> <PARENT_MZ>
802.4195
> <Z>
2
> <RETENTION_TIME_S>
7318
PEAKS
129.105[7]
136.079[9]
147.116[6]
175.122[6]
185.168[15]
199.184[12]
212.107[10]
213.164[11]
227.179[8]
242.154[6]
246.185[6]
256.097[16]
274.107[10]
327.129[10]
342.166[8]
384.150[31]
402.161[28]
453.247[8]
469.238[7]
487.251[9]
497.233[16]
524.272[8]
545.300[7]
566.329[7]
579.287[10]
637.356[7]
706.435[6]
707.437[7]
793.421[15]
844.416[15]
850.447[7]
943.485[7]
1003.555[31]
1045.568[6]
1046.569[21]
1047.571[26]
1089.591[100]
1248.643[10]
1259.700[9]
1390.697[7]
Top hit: DGTAGIPNLQLYDVK
Confidence: near certain
Theoretical neutral mass: 1602.8253 Da
Cleavages seen: 7 of 14
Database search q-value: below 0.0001
Taxon: Homo sapiens
Fragment matches:
| m/z | ion |
|---|---|
| 136.079 | immonium Y |
| 246.185 | y2 |
| 256.097 | b3-H2O |
| 274.107 | b3 |
| 327.129 | b4-H2O |
| 384.150 | b5-H2O |
| 402.161 | b5 |
| 453.247 | PNLQ internal |
| 497.233 | b6-H2O |
| 524.272 | y4 |
| 545.300 | y9(2+) |
| 566.329 | PNLQL internal |
| 637.356 | y5 |
| 793.421 | parent-H2O(2+) |
| 1089.591 | y9 |
| 1259.700 | y11 |

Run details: The study covers Homo sapiens and Mus musculus. Peptides were generated by digestion with trypsin. Data acquired on Q Exactive.